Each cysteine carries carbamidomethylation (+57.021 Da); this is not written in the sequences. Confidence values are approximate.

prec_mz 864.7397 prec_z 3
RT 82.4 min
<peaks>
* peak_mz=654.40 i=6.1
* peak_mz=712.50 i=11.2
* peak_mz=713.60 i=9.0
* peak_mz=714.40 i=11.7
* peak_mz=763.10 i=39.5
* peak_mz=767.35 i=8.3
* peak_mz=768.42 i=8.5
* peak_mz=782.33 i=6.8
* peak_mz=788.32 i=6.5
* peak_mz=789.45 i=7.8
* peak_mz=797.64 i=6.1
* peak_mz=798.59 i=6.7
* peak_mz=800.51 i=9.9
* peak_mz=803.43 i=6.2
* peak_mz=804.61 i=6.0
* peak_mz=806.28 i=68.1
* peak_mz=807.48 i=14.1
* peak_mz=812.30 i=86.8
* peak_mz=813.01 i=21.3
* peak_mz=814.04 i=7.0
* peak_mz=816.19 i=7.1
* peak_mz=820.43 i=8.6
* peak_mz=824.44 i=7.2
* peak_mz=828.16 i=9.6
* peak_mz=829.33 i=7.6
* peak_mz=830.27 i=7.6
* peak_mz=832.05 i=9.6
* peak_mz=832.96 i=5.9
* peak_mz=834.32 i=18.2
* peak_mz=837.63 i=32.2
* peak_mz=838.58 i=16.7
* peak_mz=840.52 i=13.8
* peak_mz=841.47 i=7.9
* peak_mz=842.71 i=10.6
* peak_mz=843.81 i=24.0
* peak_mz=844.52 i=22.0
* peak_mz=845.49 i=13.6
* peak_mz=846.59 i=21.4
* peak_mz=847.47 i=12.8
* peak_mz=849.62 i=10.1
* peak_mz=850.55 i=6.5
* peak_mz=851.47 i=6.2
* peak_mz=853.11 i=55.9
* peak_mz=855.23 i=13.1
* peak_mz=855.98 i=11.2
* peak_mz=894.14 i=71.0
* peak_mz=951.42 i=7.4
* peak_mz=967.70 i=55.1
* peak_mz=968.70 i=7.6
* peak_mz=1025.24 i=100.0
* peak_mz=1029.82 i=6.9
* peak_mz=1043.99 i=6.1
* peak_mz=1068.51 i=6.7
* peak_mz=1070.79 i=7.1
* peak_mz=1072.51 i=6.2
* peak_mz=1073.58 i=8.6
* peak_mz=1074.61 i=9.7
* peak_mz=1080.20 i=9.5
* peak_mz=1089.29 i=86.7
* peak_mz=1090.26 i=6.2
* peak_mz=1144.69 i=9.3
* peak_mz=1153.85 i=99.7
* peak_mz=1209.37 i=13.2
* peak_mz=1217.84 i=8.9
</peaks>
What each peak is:
712.50,y12²⁺
763.10,y13²⁺
788.32,b7-H2O
806.28,b7
812.30,y14²⁺ or y20³⁺
894.14,y15²⁺
951.42,b8-H2O
967.70,y16²⁺
1025.24,y17²⁺
1068.51,b9
1089.29,y18²⁺
1153.85,y19²⁺
1217.84,y20²⁺
Likeliest peptide: GTQEQDFYVTSETVVRVPM(+15.99)M(+15.99)SR
ID confidence: probable, 90%
Modifications: oxidation on M19 and oxidation on M20; Theoretical neutral mass: 2591.1996 Da; Explained intensity: 53%; Backbone bonds with an ion: 8 of 21; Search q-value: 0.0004; Protein's organism: Homo sapiens; Precursor neutral mass: 2591.197 Da; Order not fixed by the main ion series: G1-T2, Y8-V9, S11-R22

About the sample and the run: The specimen is from Homo sapiens. Sample conditions: method: Orbitrap Fusion Lumos, trypsin digest, CID. Peptides were generated by digestion with trypsin. Fragmentation technique: CID. Low-resolution MS/MS; allow 0.5 m/z on fragment masses.